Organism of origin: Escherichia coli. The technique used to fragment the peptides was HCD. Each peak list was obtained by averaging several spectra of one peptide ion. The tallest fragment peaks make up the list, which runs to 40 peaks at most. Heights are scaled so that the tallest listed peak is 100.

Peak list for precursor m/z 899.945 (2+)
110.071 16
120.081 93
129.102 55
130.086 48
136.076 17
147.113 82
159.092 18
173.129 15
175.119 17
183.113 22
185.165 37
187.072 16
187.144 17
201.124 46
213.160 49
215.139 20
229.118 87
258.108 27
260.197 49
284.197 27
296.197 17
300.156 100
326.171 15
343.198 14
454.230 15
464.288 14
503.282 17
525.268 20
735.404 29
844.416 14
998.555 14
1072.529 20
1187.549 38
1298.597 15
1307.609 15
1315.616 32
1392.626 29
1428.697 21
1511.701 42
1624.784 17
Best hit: LDAALQDEVAASEGFLK and a sodium ion in place of a proton (+21.982 Da), position not fixed by the fragments - 99%
Peak labels:
300.156 → b(3)
120.081 → imm F
229.118 → b(2)
147.113 → y(1)
129.102 → y(1)-H2O
260.197 → y(2)
130.086 → y(1)-NH3
201.124 → a(2)
1187.549 → y(11)
1315.616 → y(12)
1392.626 → b(14)
258.108 → internal-DAA
1428.697 → y(13)
1072.529 → y(10)
187.072 → internal-DA
1298.597 → y(12)-NH3
844.416 → y(8)
464.288 → y(4)